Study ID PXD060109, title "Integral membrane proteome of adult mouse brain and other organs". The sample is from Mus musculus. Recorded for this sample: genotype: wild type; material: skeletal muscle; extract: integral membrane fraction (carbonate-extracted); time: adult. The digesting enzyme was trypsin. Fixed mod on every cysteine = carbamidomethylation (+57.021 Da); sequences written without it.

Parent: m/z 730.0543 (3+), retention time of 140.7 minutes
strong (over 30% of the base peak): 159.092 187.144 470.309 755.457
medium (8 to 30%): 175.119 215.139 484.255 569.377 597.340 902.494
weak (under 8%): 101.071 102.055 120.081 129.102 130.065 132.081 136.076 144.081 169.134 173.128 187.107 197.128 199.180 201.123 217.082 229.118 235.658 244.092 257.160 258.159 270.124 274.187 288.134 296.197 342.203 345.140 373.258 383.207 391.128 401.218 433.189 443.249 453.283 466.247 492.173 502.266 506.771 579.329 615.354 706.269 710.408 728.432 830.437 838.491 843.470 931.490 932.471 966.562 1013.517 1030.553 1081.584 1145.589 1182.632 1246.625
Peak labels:
m/z 175.119: y1
m/z 274.187: y2
m/z 373.258: y3
m/z 470.309: y4
m/z 235.658: y4²⁺
m/z 569.377: y5
m/z 755.457: y6
m/z 902.494: y7
m/z 1030.553: y8
m/z 1246.625: y10
m/z 215.139: b2
m/z 401.218: b3
m/z 502.266: b4
m/z 615.354: b5
m/z 728.432: b6
m/z 843.470: b7
m/z 257.160: y2-NH3
m/z 453.283: y4-NH3
m/z 838.491: y7-CH4SO
m/z 1013.517: y8-NH3
m/z 1081.584: y9-CH4SO
m/z 1182.632: y10-CH4SO
m/z 197.128: b2-H2O
m/z 383.207: b3-H2O
m/z 484.255: b4-H2O
m/z 597.340: b5-H2O
m/z 187.144: a2
m/z 173.128: int. VT-CO
m/z 201.123: int. VT
m/z 217.082: int. TD
m/z 229.118: int. LD
m/z 244.092: int. DQ
m/z 270.124: int. WT-H2O
m/z 288.134: int. WT
m/z 296.197: int. VPV
m/z 342.203: int. ILD
m/z 345.140: int. TDQ
m/z 391.128: int. DQM(ox)
m/z 433.189: int. M(ox)WV
m/z 443.249: int. TILD
m/z 492.173: int. TDQM(ox)
m/z 101.071: immonium Q
m/z 159.092: immonium W
Best match: TLWTILDVTDQM(ox)WVPVVR
Match confidence: very strong, 99%
PTMs: oxidation on M12
Precursor error: +0.6 ppm
Bonds covered: 15 of 17
Protein match: Phosphoglycerate mutase 2 (Pgam2, O70250)
Protein's organism: Mus musculus
Observed mass: 2187.141 Da
Order taken from the database: T1-L2, T9-D10